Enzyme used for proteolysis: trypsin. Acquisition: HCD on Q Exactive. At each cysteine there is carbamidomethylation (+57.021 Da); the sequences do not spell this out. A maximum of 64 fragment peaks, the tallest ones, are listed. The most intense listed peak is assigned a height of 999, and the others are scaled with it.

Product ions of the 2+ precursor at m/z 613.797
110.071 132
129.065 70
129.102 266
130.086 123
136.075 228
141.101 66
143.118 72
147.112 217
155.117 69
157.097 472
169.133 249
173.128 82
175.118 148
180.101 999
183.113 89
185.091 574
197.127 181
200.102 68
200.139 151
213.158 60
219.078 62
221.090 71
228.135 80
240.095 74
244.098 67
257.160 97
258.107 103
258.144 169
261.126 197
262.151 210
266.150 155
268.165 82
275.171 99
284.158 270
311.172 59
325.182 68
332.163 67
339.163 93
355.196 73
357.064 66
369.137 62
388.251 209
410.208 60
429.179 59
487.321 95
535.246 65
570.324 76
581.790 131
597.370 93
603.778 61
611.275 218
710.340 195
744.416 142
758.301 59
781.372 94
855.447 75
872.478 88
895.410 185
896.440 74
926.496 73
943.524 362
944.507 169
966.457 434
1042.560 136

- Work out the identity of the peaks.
  y1 = 175.118 | y2 = 262.151 | y5 = 611.275 | y6 = 710.340 | y7 = 781.372 | y8 = 895.410 | y9 = 966.457 | b2 = 261.126 | b3 = 332.163 | b2-64 = 197.127 | b3-64 = 268.165 | b4-17 = 429.179 | precursor-64^2 = 581.790 | imm(Y) = 136.075

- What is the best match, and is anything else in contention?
  IM[+15.9949]ANAVYGESR
P(correct): 99%

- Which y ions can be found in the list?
  y1, y2, y5, y6, y7, y8 and y9.

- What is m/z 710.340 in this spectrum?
  m/z 710.340 = y6; the last 6 residues (VYGESR), charge 1+.